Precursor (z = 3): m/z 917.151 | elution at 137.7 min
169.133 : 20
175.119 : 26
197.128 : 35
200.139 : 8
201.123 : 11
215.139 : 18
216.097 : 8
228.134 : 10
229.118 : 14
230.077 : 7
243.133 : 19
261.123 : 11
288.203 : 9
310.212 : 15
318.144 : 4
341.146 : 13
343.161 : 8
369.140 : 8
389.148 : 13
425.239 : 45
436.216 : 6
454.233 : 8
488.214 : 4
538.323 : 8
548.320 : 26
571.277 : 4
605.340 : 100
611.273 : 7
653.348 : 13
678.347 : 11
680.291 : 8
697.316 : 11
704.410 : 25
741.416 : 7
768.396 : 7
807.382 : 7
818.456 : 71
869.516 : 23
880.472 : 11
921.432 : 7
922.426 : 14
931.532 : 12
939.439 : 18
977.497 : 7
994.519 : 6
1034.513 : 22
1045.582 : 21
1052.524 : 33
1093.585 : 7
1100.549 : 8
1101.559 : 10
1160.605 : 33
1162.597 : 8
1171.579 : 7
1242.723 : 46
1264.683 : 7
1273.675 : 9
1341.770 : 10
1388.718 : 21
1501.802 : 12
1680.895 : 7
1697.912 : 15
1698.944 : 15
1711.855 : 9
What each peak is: y1 175.119, y2 288.203, y4 548.320, y5 605.340, y6 704.410, y7 818.456, y8 931.532, y9 1045.582, y10 1160.605, y11 1273.675, y12 1388.718, y13 1501.802, y15 1697.912, b2 243.133, b9 939.439, b10 1052.524, y15-NH3 1680.895, b8-H2O 807.382, b9-H2O 921.432, b9-NH3 922.426, b10-H2O 1034.513, a2 215.139, int PV-CO 169.133, int PV 197.128, int NI-CO 200.139, int VT 201.123, int TN 216.097, int NI 228.134, int ID 229.118, int DN 230.077, int PY 261.123, int IPV 310.212, int GPY 318.144, int IDN 343.161, int DN(-nh3)GV 369.140, int PVLD 425.239, int PVLDI 538.323, int PVLDID 653.348
Assignment: ELIDN(-nh3)GVTNIPVLDIDNINVGPYIR
Est. probability: 0.60
Could also be: ELIDNGVTN(-nh3)IPVLDIDNINVGPYIR, probability 0.10

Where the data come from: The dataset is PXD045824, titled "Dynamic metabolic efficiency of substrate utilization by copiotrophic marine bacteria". Organisms in this study: Alteromonas macleodii and Ruegeria pomeroyi DSS-3. Conditions of this sample: strain: DSS-3; material: cells; medium: acetate. Proteolysis: trypsin. Measured on Orbitrap Fusion.